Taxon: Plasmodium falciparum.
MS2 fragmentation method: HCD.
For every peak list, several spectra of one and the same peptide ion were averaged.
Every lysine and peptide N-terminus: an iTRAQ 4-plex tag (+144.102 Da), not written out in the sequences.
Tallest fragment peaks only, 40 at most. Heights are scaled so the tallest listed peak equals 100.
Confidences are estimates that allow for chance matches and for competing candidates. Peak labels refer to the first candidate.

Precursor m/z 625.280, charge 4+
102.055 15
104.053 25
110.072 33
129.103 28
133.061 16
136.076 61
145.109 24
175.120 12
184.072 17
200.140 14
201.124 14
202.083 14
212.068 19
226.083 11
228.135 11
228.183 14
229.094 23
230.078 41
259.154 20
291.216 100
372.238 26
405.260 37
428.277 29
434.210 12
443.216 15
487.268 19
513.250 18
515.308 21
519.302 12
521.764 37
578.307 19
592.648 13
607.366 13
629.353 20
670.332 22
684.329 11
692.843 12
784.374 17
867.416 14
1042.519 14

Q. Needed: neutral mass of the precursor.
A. Result 2497.091 Da; calc: (m/z − 1.00728) × 4.

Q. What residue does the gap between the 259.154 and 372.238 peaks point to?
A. The match is leucine or isoleucine (L/I): gap 113.084, residue mass 113.084.

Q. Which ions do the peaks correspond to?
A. y1 (291.216); y2 (428.277); y3 (515.308); y4 (629.353); y8 (1042.519); y8²⁺ (521.764); y9²⁺ (578.307); y11²⁺ (692.843); b1 (259.154); b2 (372.238); b3 (487.268); y8-NH3²⁺ (513.250); y11-NH3²⁺ (684.329); b5-H3PO4 (670.332); b6-H3PO4 (784.374); internal-NS-H2O (184.072); internal-NS (202.083); internal-NN (229.094); internal-ND (230.078); imm M (104.053); imm H (110.072); intact tag (145.109)

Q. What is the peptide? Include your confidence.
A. NIDS(+79.97)NNTMNDLGNNQNSHK
Certainty: 95%

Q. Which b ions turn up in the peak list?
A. b1, b2 and b3.

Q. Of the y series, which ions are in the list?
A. y1, y2, y3, y4, y8, y9 and y11.